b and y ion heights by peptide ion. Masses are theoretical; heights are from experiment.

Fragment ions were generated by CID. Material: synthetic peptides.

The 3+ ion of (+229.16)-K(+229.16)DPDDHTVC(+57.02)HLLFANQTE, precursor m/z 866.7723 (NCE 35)
{294.218, 2.0} b1++
{351.731, 79.8} b2++
{377.167, 3.0} y3
{400.258, 1.0} b3++
{457.771, 40.4} b4++
{491.210, 6.1} y4
{515.284, 51.5} b5++
{536.775, 1.0} y9++
{562.247, 11.1} y5
{583.814, 13.1} b6++
{587.428, 16.2} b1
{616.790, 4.0} y10++
{634.338, 6.1} b7++
{666.324, 2.0} y11++
{683.872, 17.2} b8++
{702.455, 62.6} b2
{709.315, 21.2} y6
{716.848, 4.0} y12++
{763.887, 19.2} b9++
{785.378, 60.6} y13++
{799.508, 3.0} b3
{822.399, 29.3} y7
{832.417, 43.4} b10++
{842.891, 5.1} y14++
{888.959, 29.3} b11++
{900.404, 4.0} y15++
{914.535, 17.2} b4
{935.483, 5.1} y8
{945.501, 100.0} b12++
{948.931, 32.3} y16++
{1006.444, 3.0} y17++
{1019.035, 71.7} b13++
{1029.562, 18.2} b5
{1054.554, 61.6} b14++
{1072.542, 4.0} y9
{1111.575, 33.3} b15++
{1166.621, 5.1} b6
{1175.604, 14.1} b16++
{1226.128, 1.0} b17++
{1232.573, 5.1} y10
{1331.641, 2.0} y11
{1366.737, 3.0} b8
{1432.689, 2.0} y12
{1569.748, 11.1} y13
{1684.775, 4.0} y14
{1896.854, 9.1} y16

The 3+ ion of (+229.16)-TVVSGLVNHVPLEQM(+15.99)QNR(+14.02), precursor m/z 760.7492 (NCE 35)
{303.178, 1.0} y2
{430.286, 2.0} b2
{431.236, 3.0} y3
{474.732, 1.0} y7++
{523.258, 7.0} y8++
{529.355, 3.0} b3
{568.835, 100.0} b9++
{572.793, 3.0} y9++
{578.271, 3.0} y4
{616.387, 3.0} b4
{618.369, 100.0} b10++
{641.322, 2.0} y10++
{666.896, 7.0} b11++
{673.408, 6.0} b5
{698.344, 4.0} y11++
{706.330, 6.0} y5
{723.438, 10.0} b12++
{747.878, 4.0} y12++
{786.492, 7.0} b6
{787.959, 6.0} b13++
{804.420, 2.0} y13++
{832.930, 1.0} y14++
{835.373, 2.0} y6
{851.988, 4.0} b14++
{876.446, 3.0} y15++
{885.561, 12.0} b7
{925.506, 3.0} b15++
{948.457, 3.0} y7
{989.535, 3.0} b16++
{999.604, 22.0} b8
{1045.510, 76.0} y8
{1046.557, 78.0} b17++
{1136.662, 2.0} b9
{1144.578, 6.0} y9
{1235.731, 3.0} b10

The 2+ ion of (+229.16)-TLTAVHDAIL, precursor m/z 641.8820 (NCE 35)
{426.761, 5.0} b6++
{484.274, 28.0} b7++
{519.793, 100.0} b8++
{568.309, 3.0} y5
{576.335, 73.0} b9++
{616.387, 2.0} b4
{715.455, 8.0} b5
{852.514, 2.0} b6

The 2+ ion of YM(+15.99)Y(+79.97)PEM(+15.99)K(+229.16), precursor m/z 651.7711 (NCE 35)
{311.106, 13.0} b2
{375.207, 4.0} y4++
{376.276, 14.0} y1
{496.722, 30.0} y5++
{523.311, 7.0} y2
{554.136, 77.0} b3
{570.239, 12.0} y6++
{749.406, 100.0} y4
{780.231, 4.0} b5
{927.266, 5.0} b6
{992.436, 37.0} y5

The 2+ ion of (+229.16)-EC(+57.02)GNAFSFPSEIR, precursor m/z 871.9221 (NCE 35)
{288.203, 70.0} y2
{359.213, 38.3} b1
{417.246, 5.0} y3
{418.219, 1.7} y7++
{491.753, 10.0} y8++
{504.278, 5.0} y4
{519.243, 20.0} b2
{576.265, 10.0} b3
{584.293, 35.0} y10++
{601.330, 81.7} y5
{690.308, 56.7} b4
{692.819, 5.0} y12++
{748.399, 38.3} y6
{761.345, 65.0} b5
{835.431, 66.7} y7
{908.413, 70.0} b6
{982.499, 40.0} y8
{995.445, 78.3} b7
{1053.536, 30.0} y9
{1142.514, 100.0} b8
{1167.579, 11.7} y10
{1224.601, 28.3} y11
{1239.567, 3.3} b9
{1326.599, 6.7} b10
{1384.631, 50.0} y12
{1455.641, 61.7} b11
{1568.725, 25.0} b12

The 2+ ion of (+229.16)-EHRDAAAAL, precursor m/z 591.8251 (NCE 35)
{203.139, 2.0} y2
{345.213, 1.0} y4
{359.213, 17.0} b1
{384.204, 57.0} b4++
{416.250, 2.0} y5
{419.722, 8.0} b5++
{455.241, 21.0} b6++
{490.759, 82.0} b7++
{496.272, 9.0} b2
{526.278, 100.0} b8++
{531.277, 2.0} y6
{652.373, 3.0} b3
{687.378, 3.0} y7
{767.400, 6.0} b4
{824.437, 29.0} y8
{909.474, 3.0} b6
{980.511, 4.0} b7
{1051.548, 1.0} b8